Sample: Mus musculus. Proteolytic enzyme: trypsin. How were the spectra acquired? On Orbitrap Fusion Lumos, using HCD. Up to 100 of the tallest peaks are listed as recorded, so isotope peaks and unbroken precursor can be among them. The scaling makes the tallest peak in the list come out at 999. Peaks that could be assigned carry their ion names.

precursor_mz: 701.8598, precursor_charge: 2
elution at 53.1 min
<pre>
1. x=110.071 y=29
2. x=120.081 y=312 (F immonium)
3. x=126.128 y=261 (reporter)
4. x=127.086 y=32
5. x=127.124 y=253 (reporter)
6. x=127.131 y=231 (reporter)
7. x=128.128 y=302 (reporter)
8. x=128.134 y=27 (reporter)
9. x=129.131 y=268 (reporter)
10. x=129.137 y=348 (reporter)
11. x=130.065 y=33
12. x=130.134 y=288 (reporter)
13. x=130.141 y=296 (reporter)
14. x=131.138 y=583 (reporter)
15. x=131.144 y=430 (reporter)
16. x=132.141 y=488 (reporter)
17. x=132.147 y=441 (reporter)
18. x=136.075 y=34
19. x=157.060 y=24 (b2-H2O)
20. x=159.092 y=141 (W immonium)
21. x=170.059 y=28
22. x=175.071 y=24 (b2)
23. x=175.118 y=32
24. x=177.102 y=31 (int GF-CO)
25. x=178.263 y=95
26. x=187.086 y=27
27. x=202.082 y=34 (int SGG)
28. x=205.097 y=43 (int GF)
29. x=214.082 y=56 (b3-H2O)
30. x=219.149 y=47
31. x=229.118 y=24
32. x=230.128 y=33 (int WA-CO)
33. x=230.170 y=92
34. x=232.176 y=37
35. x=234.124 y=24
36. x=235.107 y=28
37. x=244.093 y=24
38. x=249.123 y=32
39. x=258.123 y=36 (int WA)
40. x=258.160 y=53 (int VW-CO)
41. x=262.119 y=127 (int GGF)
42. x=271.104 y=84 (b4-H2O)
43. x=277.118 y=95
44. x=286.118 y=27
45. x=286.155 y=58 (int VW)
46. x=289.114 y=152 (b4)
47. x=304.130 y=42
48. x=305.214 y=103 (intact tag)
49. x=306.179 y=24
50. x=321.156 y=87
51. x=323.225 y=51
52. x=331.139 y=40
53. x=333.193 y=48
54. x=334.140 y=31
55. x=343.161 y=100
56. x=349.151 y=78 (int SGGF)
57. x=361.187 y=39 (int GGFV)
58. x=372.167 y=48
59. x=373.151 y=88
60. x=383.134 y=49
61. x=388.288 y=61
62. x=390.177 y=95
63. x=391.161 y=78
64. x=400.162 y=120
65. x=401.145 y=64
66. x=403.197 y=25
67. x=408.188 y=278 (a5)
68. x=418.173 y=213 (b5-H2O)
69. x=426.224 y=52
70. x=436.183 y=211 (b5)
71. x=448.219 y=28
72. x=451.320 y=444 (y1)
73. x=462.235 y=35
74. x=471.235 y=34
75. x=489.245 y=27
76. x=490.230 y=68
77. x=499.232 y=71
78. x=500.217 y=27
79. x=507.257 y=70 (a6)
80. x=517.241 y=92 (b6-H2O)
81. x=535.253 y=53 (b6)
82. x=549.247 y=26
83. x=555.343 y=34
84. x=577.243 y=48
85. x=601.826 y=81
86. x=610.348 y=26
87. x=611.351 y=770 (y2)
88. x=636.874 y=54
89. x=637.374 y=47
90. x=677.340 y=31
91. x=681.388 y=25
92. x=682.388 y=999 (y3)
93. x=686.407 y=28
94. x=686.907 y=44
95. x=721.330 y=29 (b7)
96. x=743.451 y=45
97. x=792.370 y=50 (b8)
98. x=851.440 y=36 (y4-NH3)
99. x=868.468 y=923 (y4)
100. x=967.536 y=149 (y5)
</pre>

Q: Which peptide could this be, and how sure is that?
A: SSGGFVWAC(+57.02)K(+304.21)
ID confidence: 99%

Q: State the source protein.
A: Isocitrate dehydrogenase [NADP], mitochondrial (Idh2, P54071), residues 300 to 309.

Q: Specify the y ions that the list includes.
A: y1, y2, y3, y4 and y5.

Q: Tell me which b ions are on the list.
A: b2, b4, b5, b6, b7 and b8.